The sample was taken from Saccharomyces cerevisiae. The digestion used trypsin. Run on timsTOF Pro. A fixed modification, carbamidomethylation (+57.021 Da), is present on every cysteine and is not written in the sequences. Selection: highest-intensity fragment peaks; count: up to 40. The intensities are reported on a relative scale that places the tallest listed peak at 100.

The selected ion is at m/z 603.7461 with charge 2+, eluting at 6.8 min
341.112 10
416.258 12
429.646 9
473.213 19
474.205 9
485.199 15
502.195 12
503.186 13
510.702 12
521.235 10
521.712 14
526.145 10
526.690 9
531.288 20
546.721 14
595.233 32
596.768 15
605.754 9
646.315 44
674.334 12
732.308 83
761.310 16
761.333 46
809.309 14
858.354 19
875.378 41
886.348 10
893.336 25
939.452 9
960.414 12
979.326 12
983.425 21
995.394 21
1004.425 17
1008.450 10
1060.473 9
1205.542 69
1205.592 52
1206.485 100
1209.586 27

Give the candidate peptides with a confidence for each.
SDENDDDLQR
Confidence: 0.99
Not ruled out: none in contention

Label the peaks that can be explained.
416.258	y_3
531.288	y_4
646.315	y_5
761.333	y_6
875.378	y_7
1004.425	y_8
858.354	y_7-NH3
595.233	precursor-NH3++
1206.485	precursor

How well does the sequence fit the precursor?
The m/z calculates to 603.7471, so the error is -1.6 ppm.

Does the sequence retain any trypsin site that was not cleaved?
None were missed.

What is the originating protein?
Epsin-1 (ENT1, Q12518), residues 163 to 172.

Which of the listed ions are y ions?
y3, y4, y5, y6, y7 and y8.